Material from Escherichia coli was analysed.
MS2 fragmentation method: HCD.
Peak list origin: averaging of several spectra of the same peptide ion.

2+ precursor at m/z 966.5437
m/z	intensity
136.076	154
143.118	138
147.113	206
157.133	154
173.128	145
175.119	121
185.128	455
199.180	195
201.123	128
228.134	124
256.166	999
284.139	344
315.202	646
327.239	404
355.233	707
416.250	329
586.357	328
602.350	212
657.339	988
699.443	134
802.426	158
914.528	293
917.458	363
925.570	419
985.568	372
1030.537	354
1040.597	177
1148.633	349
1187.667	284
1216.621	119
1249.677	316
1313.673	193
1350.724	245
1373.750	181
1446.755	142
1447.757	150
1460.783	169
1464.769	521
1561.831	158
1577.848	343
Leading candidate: ALAVINTTYASQIGLTPAK
ID confidence: 0.99
Alternatives: none
Mods: none
Molecular formula: C87H146N22O27
Bonds covered: 14 of 18
Source protein: D-methionine-binding lipoprotein MetQ (metQ, P28635)
Protein positions: 197-215
Order taken from the database: A1-L2, S11-Q12, G14-L15, P17-A18
What each peak is:
136.076	154	Imm-Y
143.118	138	?
147.113	206	y1
157.133	154	a2
173.128	145	?
175.119	121	?
185.128	455	b2
199.180	195	?
201.123	128	y2-NH3
228.134	124	internal IN
256.166	999	b3
284.139	344	?
315.202	646	y3
327.239	404	a4
355.233	707	b4
416.250	329	y4
586.357	328	y6
602.350	212	?
657.339	988	?
699.443	134	y7
802.426	158	?
914.528	293	y9
917.458	363	?
925.570	419	?
985.568	372	y10
1030.537	354	?
1040.597	177	?
1148.633	349	y11
1187.667	284	?
1216.621	119	b12-NH3
1249.677	316	y12
1313.673	193	?
1350.724	245	y13
1373.750	181	?
1446.755	142	y14-H2O
1447.757	150	y14-H2O isotope
1460.783	169	?
1464.769	521	y14
1561.831	158	?
1577.848	343	y15